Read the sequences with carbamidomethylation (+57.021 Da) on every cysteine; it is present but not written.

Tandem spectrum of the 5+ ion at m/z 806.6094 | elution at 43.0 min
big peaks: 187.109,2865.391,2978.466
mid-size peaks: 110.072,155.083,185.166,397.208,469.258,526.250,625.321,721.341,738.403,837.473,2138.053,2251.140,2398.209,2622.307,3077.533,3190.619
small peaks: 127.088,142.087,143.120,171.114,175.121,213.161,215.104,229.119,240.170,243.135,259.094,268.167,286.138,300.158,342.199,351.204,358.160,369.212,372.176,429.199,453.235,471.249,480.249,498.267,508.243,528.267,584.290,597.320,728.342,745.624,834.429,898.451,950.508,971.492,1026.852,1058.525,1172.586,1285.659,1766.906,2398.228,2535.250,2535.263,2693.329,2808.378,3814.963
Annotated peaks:
imm(H) 110.072
int PG-CO 127.088
int GL-CO 143.120
int PG 155.083
int GL 171.114
y1 175.121
int VI-CO 185.166
a2 187.109
int VI 213.161
b2 215.104
int EV 229.119
int LE 243.135
int EE 259.094
int PGL 268.167
int IGD 286.138
int GLE 300.158
int EEV 358.160
int LEE 372.176
int PGLE 397.208
int GLEE 429.199
y3 469.258
int LEEV 471.249
int PGLEE 526.250
y4 584.290
int PGLEEV 625.321
y5 721.341
y6 834.429
y22(3+) 898.451
y7 971.492
y8 1058.525
y10 1285.659
y14 1766.906
y17 2138.053
y18 2251.140
y19 2398.209
y20 2535.263
y21 2622.307
y22 2693.329
y23 2808.378
y24 2865.391
y25 2978.466
y26 3077.533
y27 3190.619
y33 3814.963
Best hit: DVPGLEEVIVIGDASHFINQERPVEINSHIHDFFR
Estimated probability: 0.99
Modifications: none; Elemental formula: C181H274N50O55; Calculated mass: 4028.0181 Da; Precursor mass error: -1.8 ppm; Bond coverage: 21 of 34; From protein: soluble epoxide hydrolase (E5676_scaffold655G001190, A0A5A7TNE2); Residues: 313-347; Protein's organism: Cucumis melo; Residues the ladder does not order: D1-V2, P3-V8, N19-E21, R22-E25, I26-N27

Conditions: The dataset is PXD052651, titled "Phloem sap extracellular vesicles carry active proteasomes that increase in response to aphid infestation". The sample under study is from Cucumis melo var. momordica. Recorded for this sample: material: phloem sap extracellular vesicles. The digesting enzyme was trypsin. The experiment used TripleTOF 5600 as its mass spectrometer.